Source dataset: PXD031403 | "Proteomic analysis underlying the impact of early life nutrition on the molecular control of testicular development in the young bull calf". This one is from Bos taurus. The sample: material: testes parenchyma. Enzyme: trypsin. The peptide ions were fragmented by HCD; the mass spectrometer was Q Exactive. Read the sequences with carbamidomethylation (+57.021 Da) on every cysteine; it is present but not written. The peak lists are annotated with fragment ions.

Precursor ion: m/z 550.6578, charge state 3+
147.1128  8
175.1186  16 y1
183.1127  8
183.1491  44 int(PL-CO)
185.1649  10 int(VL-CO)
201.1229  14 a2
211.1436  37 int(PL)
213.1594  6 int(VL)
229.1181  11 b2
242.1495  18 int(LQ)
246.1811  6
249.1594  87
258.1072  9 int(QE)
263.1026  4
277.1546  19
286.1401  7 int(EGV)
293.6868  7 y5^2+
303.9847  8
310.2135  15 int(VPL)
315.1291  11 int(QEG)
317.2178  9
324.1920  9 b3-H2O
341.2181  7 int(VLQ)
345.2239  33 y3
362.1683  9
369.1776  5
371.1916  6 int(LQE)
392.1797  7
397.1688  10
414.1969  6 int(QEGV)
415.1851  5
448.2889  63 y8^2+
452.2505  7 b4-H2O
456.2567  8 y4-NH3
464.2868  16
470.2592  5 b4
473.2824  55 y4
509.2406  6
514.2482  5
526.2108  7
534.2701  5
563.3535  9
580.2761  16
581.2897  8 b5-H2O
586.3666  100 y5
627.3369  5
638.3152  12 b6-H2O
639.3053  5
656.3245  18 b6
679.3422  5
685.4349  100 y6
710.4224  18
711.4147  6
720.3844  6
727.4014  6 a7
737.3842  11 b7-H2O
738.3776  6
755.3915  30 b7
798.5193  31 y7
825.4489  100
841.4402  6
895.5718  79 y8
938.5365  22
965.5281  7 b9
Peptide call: EVLQEGVPLVLQGLR (99%)
Modifications: none | Error: +0.2 ppm | Protein: Ubiquitin-like protein ISG15 (ISG15, O02741)
Likely co-fragmented peptide: YLDFVFAVK, 2+, precursor 551.30. Ions: y1 at 147.1128 | y2 at 246.1811 | b2 at 277.1546 | y3 at 317.2178 | b3 at 392.1797 | y4 at 464.2868 | y5 at 563.3535 | y6 at 710.4224 | y7 at 825.4489 | y8 at 938.5365